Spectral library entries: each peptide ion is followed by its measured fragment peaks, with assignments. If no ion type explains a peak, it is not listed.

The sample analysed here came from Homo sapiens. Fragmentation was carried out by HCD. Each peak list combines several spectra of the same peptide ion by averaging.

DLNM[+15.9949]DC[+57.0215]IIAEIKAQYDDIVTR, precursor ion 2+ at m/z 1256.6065
175.119 20 y1+
201.124 6 a2+
229.118 5 b2+
262.085 5 internal NM[+15.9949]
274.122 5 internal C[+57.0215]I
276.167 14 y2+
343.162 16 b3+
375.235 19 y3+
377.113 14 internal NM[+15.9949]D
426.200 6 b4-CH4SO+
488.319 47 y4+
490.197 15 b4+
537.144 5 internal NM[+15.9949]DC[+57.0215]
541.226 5 b5-CH4SO+
587.214 5 b5-H2O+
603.347 48 y5+
605.224 18 b5+
701.254 9 b6-CH4SO+
718.373 16 y6+
748.229 8 b6-NH3+
765.253 20 b6+
814.342 9 b7-CH4SO+
850.342 7 a7+
860.332 5 b7-H2O+
861.313 7 b7-NH3+
878.339 16 b7+
881.436 28 y7+
927.427 7 b8-CH4SO+
954.502 16 y16++
974.401 6 b8-NH3+
991.415 10 b8+
998.464 4 b9-CH4SO+
1009.496 29 y8+
1053.533 6 y18-CH4SO++
1062.459 5 b9+
1080.533 68 y9+
1085.529 5 y18++
1110.562 6 y19-CH4SO++
1142.558 6 y19++
1191.508 5 b10+
1199.094 4 y20++
1208.628 52 y10+
1224.608 56 p-CH4SO++
1225.110 100 p-CH4SO++ iso1
1248.099 13 p-NH3++
1321.713 30 y11+
1450.751 16 y12+
1521.793 34 y13+
1634.871 13 y14+
Reliability: 0.99